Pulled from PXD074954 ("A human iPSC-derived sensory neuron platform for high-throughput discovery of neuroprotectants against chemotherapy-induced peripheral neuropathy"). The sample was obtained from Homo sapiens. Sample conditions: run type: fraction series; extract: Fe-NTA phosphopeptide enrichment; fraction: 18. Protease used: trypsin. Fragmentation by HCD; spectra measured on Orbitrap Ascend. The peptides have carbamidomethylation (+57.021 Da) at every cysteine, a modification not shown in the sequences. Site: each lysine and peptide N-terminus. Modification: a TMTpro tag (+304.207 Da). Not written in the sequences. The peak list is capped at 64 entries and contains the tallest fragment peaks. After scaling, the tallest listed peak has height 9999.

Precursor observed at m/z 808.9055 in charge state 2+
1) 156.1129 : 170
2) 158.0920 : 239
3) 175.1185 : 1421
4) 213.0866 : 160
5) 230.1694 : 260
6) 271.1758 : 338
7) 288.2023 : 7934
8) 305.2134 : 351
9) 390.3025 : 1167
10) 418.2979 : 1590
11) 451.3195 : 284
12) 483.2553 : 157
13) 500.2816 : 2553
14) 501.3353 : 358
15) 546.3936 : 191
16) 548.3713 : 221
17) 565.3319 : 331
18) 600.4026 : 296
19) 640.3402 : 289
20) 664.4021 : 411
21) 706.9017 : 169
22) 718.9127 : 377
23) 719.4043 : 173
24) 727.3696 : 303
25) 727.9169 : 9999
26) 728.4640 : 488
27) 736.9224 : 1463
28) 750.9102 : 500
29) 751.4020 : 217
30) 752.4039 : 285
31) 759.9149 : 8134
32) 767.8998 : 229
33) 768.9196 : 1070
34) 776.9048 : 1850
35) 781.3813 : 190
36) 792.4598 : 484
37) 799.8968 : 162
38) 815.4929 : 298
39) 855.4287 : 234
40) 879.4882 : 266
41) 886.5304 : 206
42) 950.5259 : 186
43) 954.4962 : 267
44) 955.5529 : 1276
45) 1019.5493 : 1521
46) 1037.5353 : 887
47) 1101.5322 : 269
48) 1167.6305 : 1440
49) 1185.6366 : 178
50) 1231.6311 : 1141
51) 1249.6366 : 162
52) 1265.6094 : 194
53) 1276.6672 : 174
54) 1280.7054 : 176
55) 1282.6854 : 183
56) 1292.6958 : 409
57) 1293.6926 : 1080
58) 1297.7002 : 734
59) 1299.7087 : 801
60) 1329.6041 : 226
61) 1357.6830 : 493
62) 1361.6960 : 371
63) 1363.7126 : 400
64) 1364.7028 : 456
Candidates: {"IM[Oxidation]VQSAS[Phospho]PDIR": "99%"}
Modified residues: oxidation on M2 and phosphorylation on S7; Monoisotopic mass: 1615.7965 Da; Precursor mass error: -0.1 ppm; Intensity explained: 57%; Backbone bonds with an ion: 9 of 10; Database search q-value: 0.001; Organism: Homo sapiens; Measured neutral mass: 1615.796 Da; Order not fixed by the main ion series: P8-D9
Labelled peaks: {"y1-NH3": 158.09, "y1": 175.12, "int(PD)": 213.09, "y2-NH3": 271.18, "y2": 288.20, "tag ion": 305.21, "a1": 390.30, "b1": 418.30, "y4-NH3": 483.26, "y4": 500.28, "b2-CH4SO": 501.34, "b2": 565.33, "b3-CH4SO": 600.40, "y6-H3PO4": 640.34, "b3": 664.40, "y7-H3PO4": 727.37, "b4-CH4SO": 728.46, "p-H3PO4^2": 759.91, "p-CH4SO^2": 776.90, "b4": 792.46, "p-H2O^2": 799.90, "b5-CH4SO": 815.49, "y8-H3PO4": 855.43, "b5": 879.49, "b6-CH4SO": 886.53, "b6": 950.53, "y9-H3PO4": 954.50, "b7-H3PO4": 1019.55, "y10-H3PO4": 1101.53, "b9-H3PO4": 1231.63, "b9-CH4SO": 1265.61, "b9": 1329.60}